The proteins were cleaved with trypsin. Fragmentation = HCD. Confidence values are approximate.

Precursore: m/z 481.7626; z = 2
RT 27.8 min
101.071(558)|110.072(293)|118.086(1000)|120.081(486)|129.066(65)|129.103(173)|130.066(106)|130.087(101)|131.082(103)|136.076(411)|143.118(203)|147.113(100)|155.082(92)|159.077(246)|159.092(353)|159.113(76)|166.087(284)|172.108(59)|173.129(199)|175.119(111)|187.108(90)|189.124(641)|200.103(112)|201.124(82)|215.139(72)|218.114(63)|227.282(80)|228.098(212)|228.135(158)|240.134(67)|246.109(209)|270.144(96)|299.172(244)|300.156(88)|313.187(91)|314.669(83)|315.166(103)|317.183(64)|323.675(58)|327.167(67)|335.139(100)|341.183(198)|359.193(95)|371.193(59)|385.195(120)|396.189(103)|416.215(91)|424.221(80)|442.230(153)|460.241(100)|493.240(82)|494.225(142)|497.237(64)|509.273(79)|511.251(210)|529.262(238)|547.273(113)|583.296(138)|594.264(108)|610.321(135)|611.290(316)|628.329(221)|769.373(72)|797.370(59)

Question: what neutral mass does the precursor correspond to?
Neutral mass: 961.511 Da; formula: (m/z − 1.00728) × 2.

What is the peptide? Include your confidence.
TGSITSVQAV, confident

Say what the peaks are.
101.071 -> Q immonium; 118.086 -> y1; 131.082 -> a2; 159.077 -> b2; 189.124 -> y2; 218.114 -> a3; 228.098 -> b3-H2O; 246.109 -> b3; 299.172 -> y3-H2O; 300.156 -> y3-NH3; 315.166 -> SVQ internal; 317.183 -> y3; 341.183 -> b4-H2O; 359.193 -> b4; 416.215 -> TSVQ internal; 442.230 -> b5-H2O; 460.241 -> b5; 529.262 -> b6-H2O; 547.273 -> b6; 628.329 -> b7-H2O

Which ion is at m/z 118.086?
The identity of the m/z 118.086 peak is y1: the last residue (V), charge 1+.

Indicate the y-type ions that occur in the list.
y1, y2 and y3.